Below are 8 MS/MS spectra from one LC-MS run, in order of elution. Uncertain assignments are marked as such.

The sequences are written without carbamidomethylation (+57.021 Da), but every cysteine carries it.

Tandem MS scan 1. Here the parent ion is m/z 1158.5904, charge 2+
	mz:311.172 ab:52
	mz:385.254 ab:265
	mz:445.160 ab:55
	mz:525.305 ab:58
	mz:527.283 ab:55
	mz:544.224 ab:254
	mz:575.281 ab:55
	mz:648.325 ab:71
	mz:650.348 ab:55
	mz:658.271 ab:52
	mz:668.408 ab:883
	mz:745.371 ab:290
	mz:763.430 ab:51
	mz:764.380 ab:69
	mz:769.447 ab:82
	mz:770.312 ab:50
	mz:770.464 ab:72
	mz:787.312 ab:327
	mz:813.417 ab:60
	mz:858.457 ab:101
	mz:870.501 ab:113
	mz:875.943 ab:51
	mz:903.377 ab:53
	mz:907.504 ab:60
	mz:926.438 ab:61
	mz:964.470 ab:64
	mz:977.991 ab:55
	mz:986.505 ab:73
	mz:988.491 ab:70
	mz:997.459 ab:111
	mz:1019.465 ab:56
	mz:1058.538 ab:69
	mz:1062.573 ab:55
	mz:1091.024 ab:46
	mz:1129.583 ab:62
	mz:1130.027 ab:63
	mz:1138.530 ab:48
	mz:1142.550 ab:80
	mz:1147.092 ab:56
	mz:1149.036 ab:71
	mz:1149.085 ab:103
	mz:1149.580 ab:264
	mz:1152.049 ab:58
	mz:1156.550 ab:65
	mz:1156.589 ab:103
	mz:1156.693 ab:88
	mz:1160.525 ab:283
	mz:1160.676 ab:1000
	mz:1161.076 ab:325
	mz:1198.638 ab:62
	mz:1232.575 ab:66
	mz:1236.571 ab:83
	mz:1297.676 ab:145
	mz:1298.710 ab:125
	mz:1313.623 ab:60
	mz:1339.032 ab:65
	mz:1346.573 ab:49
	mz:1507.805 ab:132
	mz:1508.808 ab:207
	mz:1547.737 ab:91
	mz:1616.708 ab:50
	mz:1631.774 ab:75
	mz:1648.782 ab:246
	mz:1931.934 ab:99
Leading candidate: QTMLTTDDLVDNVTTPSVPIR
Certainty: 0.90
Molecular formula: C98H166N26O36S | Error: -0.7 ppm | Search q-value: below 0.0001 | Measured neutral mass: 2315.166 Da
Peak identities:
385.254,y3
575.281,b5
668.408,y6
769.447,y7
870.501,y8
1019.465,b9
1149.580,prec-H2O^2
1198.638,y11
1507.805,y14-H2O
1508.808,y14-NH3
1547.737,b14
1631.774,b15-NH3
1648.782,b15
1931.934,b18

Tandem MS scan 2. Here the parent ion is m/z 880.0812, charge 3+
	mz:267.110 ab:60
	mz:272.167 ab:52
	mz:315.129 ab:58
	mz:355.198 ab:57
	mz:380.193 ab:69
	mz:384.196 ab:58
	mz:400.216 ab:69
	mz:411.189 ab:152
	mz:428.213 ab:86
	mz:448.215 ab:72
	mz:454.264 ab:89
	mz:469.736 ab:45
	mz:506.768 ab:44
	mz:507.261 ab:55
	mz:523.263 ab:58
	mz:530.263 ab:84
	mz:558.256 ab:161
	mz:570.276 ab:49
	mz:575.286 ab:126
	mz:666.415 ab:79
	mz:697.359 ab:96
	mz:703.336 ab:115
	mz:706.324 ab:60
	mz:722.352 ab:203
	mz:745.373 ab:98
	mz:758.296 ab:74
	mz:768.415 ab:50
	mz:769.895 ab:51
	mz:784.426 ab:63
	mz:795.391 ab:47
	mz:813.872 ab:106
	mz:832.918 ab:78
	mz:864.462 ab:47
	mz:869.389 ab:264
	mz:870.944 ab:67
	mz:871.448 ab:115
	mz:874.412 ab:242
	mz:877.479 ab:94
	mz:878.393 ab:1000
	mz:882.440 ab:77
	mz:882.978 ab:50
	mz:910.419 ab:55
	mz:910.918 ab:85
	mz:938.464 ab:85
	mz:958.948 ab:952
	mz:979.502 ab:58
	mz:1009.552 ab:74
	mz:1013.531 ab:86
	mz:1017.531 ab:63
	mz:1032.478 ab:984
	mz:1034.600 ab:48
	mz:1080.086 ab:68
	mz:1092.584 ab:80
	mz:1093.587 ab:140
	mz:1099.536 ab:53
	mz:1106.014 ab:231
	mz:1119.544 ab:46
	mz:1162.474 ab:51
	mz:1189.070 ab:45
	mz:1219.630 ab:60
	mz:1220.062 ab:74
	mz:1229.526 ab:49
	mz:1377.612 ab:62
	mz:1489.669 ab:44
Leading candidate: QADLFFPPDFADDFPVAM(ox)QVSHK
Certainty: 0.90
Molecular formula: C122H172N28O36S | Error: +0.3 ppm | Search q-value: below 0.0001 | Measured neutral mass: 2637.222 Da
Peak identities:
315.129,b3
400.216,a4
411.189,b4-NH3
428.213,b4
506.768,y9^2
558.256,b5-NH3
575.286,b5
722.352,b6
745.373,y6
874.412,prec-NH3^3
910.419,y16^2
910.918,y16^2+i
958.948,y17^2
1032.478,y18^2
1106.014,y19^2
1220.062,y21^2

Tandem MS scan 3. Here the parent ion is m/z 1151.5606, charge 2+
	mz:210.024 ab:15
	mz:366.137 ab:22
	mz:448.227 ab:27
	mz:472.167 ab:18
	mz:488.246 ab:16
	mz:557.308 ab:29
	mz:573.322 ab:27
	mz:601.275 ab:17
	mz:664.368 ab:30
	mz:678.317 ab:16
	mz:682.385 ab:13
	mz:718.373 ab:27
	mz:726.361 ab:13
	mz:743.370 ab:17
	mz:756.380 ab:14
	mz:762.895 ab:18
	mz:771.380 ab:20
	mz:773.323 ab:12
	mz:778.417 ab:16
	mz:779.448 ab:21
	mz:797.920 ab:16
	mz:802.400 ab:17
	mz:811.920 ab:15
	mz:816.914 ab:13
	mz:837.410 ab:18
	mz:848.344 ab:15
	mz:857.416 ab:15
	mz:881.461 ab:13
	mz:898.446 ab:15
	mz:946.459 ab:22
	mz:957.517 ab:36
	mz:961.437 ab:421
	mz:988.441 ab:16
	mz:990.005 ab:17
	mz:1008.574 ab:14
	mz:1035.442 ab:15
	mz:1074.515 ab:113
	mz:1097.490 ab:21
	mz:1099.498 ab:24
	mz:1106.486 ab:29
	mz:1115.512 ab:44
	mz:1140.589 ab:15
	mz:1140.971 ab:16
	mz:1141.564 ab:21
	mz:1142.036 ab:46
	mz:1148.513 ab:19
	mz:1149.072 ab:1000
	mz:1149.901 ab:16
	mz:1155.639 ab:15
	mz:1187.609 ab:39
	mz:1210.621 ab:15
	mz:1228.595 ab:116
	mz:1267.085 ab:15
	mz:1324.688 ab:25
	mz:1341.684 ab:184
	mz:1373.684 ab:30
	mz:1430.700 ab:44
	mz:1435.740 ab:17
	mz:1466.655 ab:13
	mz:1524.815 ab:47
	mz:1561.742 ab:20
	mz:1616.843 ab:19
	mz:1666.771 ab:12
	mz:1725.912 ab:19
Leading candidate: IWVSAGEEGWLLPADTESWR
Certainty: 0.90
Molecular formula: C106H152N26O32 | Error: +0.0 ppm | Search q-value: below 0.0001 | Measured neutral mass: 2301.107 Da
Peak identities:
448.227,y3
557.308,b5
678.317,y5
743.370,b7
771.380,y13-H2O^2
961.437,y8
1074.515,y9
1097.490,b10-H2O
1115.512,b10
1187.609,y10
1228.595,b11
1341.684,b12
1373.684,y11
1430.700,y12

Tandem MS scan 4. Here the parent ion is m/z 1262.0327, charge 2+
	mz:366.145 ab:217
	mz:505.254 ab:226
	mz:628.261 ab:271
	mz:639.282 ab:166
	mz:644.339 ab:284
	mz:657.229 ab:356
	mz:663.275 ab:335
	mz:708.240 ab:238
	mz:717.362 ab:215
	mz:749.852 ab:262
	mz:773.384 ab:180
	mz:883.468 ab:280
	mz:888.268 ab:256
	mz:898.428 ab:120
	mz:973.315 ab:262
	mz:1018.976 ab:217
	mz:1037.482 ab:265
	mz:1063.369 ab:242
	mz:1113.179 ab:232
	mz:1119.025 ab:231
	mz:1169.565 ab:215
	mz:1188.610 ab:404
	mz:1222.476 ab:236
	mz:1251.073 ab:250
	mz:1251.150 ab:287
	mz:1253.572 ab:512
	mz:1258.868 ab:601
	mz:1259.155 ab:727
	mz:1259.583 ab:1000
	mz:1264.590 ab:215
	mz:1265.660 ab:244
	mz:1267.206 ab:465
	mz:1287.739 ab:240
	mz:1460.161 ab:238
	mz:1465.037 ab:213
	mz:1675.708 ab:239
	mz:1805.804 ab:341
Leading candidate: APTFDMDLSDFMDGDEPISYEK
Certainty: 0.60
Alternative assignments: none of these, probability 0.40
Measured neutral mass: 2522.051 Da
Peak identities:
663.275,b6
1037.482,y9

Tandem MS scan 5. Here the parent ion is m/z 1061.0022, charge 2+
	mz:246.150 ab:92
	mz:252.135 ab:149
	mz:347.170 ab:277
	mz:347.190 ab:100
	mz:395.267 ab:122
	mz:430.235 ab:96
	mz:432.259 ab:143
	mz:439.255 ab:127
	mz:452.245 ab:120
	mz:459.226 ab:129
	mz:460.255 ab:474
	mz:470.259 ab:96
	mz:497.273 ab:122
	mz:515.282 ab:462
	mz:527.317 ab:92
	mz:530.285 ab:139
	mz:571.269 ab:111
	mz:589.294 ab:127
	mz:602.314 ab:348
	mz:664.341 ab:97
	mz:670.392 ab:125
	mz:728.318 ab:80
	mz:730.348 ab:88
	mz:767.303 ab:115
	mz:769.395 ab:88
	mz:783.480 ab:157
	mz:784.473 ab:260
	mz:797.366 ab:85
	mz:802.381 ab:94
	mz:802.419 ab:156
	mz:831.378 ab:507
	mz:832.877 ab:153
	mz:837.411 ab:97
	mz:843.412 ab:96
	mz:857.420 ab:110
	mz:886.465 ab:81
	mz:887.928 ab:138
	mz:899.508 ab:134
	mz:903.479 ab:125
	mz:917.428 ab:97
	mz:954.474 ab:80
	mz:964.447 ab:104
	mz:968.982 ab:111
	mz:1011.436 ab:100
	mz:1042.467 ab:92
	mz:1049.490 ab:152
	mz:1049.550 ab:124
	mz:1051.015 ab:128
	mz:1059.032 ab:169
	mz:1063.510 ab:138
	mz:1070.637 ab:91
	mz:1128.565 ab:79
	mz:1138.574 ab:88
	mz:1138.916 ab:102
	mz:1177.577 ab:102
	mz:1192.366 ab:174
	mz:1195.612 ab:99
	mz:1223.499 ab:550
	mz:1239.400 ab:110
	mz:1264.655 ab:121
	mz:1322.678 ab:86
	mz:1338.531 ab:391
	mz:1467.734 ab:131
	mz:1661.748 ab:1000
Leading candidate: AQFLPLLDPDLMDGASDM(ox)R
Certainty: 0.80
Alternative assignments: AQFLPLLDPDLM(ox)DGASDMR, probability 0.10
The fragments leave the site open.
Measured neutral mass: 2119.990 Da
Peak identities (first sequence):
347.170,b3
432.259,a4
439.255,int(PLLD)
460.255,b4
670.392,b6
767.303,y7
783.480,b7
831.378,y15^2
887.928,y16^2
1011.436,y9
1223.499,y11
1338.531,y12
1661.748,y15

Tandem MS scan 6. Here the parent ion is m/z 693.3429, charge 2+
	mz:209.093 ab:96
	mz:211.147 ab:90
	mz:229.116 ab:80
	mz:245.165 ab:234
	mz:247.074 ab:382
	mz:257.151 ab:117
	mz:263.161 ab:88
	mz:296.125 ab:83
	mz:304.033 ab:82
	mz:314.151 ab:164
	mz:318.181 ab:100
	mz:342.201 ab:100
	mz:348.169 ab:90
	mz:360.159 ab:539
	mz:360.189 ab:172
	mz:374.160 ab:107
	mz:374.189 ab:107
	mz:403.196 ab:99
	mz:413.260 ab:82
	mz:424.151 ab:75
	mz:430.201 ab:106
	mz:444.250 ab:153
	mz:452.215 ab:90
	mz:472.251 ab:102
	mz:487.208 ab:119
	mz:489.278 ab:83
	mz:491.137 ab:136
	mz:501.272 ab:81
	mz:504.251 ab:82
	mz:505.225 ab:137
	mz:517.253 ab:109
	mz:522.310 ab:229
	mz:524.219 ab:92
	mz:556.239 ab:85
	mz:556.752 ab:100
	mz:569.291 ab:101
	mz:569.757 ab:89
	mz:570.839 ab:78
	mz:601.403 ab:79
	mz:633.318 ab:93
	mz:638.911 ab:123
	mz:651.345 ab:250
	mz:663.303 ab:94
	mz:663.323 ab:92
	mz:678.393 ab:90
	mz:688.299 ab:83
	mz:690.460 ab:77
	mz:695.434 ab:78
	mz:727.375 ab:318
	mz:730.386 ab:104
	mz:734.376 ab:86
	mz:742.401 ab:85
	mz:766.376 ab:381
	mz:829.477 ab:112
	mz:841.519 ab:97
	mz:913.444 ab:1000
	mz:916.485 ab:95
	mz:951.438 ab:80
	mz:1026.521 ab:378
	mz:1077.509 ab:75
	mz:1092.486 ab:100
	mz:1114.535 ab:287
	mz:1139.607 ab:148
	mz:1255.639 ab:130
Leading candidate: MDLLFDEIFSR
Certainty: 0.99
Molecular formula: C63H96N14O19S | Error: +1.1 ppm | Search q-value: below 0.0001 | Measured neutral mass: 1384.671 Da
Peak identities:
247.074,b2
342.201,int(DLL)
360.159,b3
505.225,int(LFDE)
522.310,y4
651.345,y5
766.376,y6
913.444,y7
1026.521,y8
1139.607,y9

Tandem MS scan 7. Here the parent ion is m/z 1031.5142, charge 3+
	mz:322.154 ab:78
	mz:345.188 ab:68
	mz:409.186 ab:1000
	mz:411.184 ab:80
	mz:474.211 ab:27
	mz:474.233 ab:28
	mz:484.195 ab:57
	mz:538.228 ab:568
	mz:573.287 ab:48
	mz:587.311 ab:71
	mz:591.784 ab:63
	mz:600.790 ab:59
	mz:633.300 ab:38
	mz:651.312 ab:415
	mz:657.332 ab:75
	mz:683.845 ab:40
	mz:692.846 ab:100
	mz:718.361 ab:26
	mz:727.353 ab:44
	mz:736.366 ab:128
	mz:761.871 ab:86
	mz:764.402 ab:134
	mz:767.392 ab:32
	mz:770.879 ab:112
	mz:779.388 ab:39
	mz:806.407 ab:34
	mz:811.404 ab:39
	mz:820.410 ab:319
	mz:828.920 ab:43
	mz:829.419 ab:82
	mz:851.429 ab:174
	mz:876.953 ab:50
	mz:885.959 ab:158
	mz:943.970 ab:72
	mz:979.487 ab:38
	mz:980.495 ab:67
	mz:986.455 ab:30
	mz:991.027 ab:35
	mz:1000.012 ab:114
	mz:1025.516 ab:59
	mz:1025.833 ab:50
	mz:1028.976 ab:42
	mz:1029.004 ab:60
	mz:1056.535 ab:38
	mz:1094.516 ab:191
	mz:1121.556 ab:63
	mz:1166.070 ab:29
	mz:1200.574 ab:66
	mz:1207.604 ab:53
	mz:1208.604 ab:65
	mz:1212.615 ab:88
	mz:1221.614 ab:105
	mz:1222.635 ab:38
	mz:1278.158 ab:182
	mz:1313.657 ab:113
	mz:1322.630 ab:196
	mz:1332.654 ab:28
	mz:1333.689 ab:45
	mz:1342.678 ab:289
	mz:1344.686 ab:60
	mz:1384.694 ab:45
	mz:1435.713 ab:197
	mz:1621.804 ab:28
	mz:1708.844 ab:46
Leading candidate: SHGMAPLYETLIASSVLDLDQSLLESM(ox)R
Certainty: 0.99
Molecular formula: C133H218N34O46S2 | Error: +0.1 ppm | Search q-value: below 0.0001 | From protein: 26S proteasome non-ATPase regulatory subunit 6 homolog (RPN7, Q93Y35) | Protein's organism: Arabidopsis thaliana | Measured neutral mass: 3091.521 Da
Peak identities:
322.154,y2
345.188,y3-CH4SO
409.186,y3
474.233,y4-CH4SO
484.195,b5
538.228,y4
587.311,y5-CH4SO
591.784,b11-H2O^2
600.790,b11^2
633.300,y5-H2O
651.312,y5
657.332,b12^2
683.845,b13-H2O^2
692.846,b13^2
718.361,y12^2
736.366,b14^2
764.402,y6
770.879,b15-H2O^2
811.404,y14^2
820.410,b16-H2O^2
829.419,b16^2
851.429,y7
876.953,b17-H2O^2
885.959,b17^2
979.487,y8
1000.012,b19^2
1025.516,prec-H2O^3
1025.833,prec-NH3^3
1094.516,y9
1121.556,b21^2
1200.574,b11
1207.604,y10
1208.604,y10+i
1212.615,b23-H2O^2
1221.614,b23^2
1278.158,b24^2
1313.657,b12
1322.630,y11
1342.678,b25^2
1384.694,b13
1435.713,y12
1621.804,y14
1708.844,y15

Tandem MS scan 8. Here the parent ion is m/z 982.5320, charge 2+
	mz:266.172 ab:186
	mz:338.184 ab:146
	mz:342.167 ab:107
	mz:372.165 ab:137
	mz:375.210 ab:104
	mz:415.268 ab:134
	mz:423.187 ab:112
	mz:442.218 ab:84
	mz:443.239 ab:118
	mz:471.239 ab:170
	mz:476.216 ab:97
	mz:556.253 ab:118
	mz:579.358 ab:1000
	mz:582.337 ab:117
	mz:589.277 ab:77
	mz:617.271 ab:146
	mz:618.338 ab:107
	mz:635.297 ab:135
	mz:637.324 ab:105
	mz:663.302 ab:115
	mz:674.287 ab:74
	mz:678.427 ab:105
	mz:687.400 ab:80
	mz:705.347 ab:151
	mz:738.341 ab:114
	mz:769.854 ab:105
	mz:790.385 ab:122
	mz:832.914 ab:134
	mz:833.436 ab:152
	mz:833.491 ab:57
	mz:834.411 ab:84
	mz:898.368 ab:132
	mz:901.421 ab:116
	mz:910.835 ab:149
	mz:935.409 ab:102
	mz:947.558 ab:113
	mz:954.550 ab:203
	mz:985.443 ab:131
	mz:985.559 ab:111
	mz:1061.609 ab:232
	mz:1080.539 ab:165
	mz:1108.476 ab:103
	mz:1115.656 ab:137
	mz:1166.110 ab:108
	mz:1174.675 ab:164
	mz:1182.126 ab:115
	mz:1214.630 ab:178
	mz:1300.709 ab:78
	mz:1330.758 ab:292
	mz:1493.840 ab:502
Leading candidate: AWNVYGVLNFLQALVEK
Certainty: 0.90
Molecular formula: C94H142N22O24 | Error: -3.7 ppm | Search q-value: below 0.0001 | Measured neutral mass: 1963.049 Da
Peak identities:
372.165,b3
443.239,a4
471.239,b4
617.271,b5-NH3
674.287,b6-NH3
687.400,y6
790.385,b7
947.558,y8
1061.609,y9
1174.675,y10
1330.758,y12
1493.840,y13

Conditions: Material from Arabidopsis thaliana was analysed. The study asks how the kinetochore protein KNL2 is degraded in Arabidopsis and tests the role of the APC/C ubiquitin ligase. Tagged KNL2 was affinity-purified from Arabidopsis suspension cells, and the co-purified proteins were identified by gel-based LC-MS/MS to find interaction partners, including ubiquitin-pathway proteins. The protease used was trypsin. Instrument = maXis.